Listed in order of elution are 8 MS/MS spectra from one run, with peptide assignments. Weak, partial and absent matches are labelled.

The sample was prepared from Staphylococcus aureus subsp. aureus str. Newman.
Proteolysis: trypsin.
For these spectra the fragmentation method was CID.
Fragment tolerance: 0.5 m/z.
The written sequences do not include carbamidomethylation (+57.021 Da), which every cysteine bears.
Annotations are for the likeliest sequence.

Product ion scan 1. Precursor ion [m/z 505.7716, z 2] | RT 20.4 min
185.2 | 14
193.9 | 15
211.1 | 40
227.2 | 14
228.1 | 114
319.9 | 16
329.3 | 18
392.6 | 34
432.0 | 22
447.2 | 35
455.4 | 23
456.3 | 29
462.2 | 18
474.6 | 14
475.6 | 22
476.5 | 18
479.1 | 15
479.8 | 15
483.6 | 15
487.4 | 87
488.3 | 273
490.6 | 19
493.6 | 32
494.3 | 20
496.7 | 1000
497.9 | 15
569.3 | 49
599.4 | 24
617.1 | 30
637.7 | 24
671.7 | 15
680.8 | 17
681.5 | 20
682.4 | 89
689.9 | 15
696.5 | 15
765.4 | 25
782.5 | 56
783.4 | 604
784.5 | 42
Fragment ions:
569.3,y5
682.4,y6
783.4,y7
456.3,y8^2+
228.1,b2
765.4,y7-H2O
447.2,y8-H2O^2+
211.1,b2-NH3
782.5,b7-NH3
496.7,p-H2O^2+
784.5,y7 13C
Top candidate: VQTLNNEGK[Label:13C(6)15N(2)] (99%)

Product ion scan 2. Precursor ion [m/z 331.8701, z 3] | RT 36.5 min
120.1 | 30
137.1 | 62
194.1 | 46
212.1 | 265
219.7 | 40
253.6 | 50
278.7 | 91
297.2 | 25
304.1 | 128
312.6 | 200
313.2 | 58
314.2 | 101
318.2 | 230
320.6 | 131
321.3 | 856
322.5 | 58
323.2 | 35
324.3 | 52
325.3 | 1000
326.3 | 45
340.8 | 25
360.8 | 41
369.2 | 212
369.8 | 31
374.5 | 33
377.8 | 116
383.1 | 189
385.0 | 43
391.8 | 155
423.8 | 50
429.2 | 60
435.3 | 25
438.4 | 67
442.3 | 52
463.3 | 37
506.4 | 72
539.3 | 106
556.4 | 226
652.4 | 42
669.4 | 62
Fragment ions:
212.1,y2
325.3,y3
438.4,y4
219.7,y4^2+
340.8,y6^2+
423.8,y7^2+
314.2,b2
442.3,b3
556.4,b4
278.7,b4^2+
669.4,b5
391.8,b6^2+
297.2,b2-NH3
539.3,b4-NH3
652.4,b5-NH3
Top candidate: FR[Label:13C(6)15N(4)]QNLLGK[Label:13C(6)15N(2)] (99%)

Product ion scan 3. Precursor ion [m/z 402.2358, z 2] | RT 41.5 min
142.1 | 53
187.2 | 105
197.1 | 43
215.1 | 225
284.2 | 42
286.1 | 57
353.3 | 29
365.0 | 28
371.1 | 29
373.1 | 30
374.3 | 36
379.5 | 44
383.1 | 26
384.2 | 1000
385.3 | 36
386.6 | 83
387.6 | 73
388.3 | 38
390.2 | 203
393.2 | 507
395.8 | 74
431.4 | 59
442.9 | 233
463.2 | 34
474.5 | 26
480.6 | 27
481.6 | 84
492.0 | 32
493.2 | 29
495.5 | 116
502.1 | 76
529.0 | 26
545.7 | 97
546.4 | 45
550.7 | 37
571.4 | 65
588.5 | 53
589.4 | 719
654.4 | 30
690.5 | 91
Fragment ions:
431.4,y3
589.4,y5
690.5,y6
215.1,b2
571.4,y5-H2O
197.1,b2-H2O
187.2,a2
393.2,p-H2O^2+
Top candidate: ITSAFVR[Label:13C(6)15N(4)] (99%)

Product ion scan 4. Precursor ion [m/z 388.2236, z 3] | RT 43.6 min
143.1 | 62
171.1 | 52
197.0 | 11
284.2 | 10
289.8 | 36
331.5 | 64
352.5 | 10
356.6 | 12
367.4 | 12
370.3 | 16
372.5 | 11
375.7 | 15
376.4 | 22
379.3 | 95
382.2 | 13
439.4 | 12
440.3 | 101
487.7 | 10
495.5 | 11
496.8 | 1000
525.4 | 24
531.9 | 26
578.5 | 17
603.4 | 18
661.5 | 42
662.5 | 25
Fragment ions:
440.3,y7^2+
496.8,y8^2+
171.1,b2
143.1,a2
Top candidate: GLLEVDK[Label:13C(6)15N(2)]QSR[Label:13C(6)15N(4)] (80%)

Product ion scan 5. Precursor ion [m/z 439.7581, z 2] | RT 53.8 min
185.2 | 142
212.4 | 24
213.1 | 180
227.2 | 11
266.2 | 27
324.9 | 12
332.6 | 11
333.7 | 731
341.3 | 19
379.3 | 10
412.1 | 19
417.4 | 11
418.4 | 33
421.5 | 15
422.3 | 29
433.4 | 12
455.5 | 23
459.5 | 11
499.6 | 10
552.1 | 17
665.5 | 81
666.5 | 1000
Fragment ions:
212.4,y2
666.5,y6
333.7,y6^2+
213.1,b2
422.3,y4-H2O
185.2,a2
Top candidate: VIPEIDGK[Label:13C(6)15N(2)] (65%)

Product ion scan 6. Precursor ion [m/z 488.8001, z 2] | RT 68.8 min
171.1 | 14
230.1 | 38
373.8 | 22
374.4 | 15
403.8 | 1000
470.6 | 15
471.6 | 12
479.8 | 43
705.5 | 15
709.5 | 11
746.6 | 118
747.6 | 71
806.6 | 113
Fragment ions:
806.6,y7
403.8,y7^2+
479.8,p-H2O^2+
Top candidate: GIPQELALK[Label:13C(6)15N(2)] (65%)

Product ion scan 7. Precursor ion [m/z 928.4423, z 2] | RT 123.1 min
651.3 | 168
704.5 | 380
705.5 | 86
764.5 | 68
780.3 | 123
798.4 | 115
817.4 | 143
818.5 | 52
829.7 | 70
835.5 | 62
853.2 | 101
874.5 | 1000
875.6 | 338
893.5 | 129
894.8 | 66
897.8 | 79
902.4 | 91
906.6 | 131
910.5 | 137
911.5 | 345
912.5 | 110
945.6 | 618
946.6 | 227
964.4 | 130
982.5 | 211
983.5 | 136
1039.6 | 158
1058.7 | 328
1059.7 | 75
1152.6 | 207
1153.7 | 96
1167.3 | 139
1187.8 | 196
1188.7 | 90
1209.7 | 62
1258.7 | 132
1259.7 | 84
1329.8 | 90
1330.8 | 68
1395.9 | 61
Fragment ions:
704.5,y5
817.4,y6
874.5,y7
945.6,y8
1058.7,y9
1187.8,y10
1258.7,y11
1329.8,y12
798.4,b7
911.5,b8
982.5,b9
1039.6,b10
1152.6,b11
1395.9,b13
651.3,b6-H2O
780.3,b7-H2O
893.5,b8-H2O
964.4,b9-H2O
705.5,y5 13C
818.5,y6 13C
875.6,y7 13C
912.5,b8 13C
946.6,y8 13C
983.5,b9 13C
1059.7,y9 13C
1153.7,b11 13C
1188.7,y10 13C
1259.7,y11 13C
1330.8,y12 13C
Top candidate: ESFYAAEIAGLNEFER[Label:13C(6)15N(4)] (99%)

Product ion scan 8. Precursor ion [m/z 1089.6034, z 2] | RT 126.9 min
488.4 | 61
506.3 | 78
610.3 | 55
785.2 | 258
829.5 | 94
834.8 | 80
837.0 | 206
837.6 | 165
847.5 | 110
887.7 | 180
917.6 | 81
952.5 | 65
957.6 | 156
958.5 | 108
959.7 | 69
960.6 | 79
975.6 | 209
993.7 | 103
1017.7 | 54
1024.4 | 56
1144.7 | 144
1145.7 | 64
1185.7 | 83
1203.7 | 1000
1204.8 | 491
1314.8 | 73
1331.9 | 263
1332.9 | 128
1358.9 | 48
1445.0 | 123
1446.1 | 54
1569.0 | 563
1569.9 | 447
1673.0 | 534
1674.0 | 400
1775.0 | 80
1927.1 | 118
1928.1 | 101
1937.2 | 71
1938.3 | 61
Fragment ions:
993.7,y9
1203.7,y11
1331.9,y12
1445.0,y13
1673.0,y15
837.0,y15^2+
887.7,y16^2+
1937.2,y17
506.3,b4
847.5,b7
975.6,b8
1185.7,b10
1927.1,b17
1314.8,y12-NH3
1024.4,y18-H2O^2+
829.5,b7-H2O
957.6,b8-H2O
1204.8,y11 13C
1332.9,y12 13C
1446.1,y13 13C
1674.0,y15 13C
1928.1,b17 13C
1938.3,y17 13C
Top candidate: IQYTPMLQPITIEGELVPK[Label:13C(6)15N(2)] (90%)